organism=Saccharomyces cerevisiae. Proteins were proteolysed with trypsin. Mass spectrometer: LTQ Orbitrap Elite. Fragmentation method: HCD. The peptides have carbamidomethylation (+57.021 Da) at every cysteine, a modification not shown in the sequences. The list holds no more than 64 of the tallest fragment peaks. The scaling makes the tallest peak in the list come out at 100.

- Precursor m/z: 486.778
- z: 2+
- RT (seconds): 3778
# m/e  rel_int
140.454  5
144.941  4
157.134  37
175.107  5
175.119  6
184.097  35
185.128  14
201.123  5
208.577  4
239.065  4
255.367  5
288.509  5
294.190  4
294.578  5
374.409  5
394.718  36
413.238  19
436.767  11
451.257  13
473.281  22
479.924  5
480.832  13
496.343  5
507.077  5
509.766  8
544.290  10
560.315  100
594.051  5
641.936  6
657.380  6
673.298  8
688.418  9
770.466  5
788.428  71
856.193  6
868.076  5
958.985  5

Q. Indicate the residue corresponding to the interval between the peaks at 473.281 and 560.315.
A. Gap: 87.034 | Match: serine (S) | Residue mass: 87.032

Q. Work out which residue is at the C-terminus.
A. Arginine, symbol R.

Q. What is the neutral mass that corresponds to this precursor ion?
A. With 1.00728 as the proton mass, (m/z − 1.00728) × 2 = 971.541 Da.

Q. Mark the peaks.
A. 157.134 a2 | 175.119 y1 | 185.128 b2 | 394.718 y6++ | 413.238 b3 | 451.257 y7++ | 473.281 y4 | 560.315 y5 | 788.428 y6

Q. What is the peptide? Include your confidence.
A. ALK[+100.0160]SANLR (confident)

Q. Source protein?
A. Alcohol dehydrogenase 2 (ADH2, P00331), residues 162 to 169.

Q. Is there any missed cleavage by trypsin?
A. No site was missed.

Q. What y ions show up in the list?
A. y1, y4, y5, y6 and y7.

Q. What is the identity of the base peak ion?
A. That's y5 at m/z 560.315, in other words the last 5 residues (SANLR), charge 1+.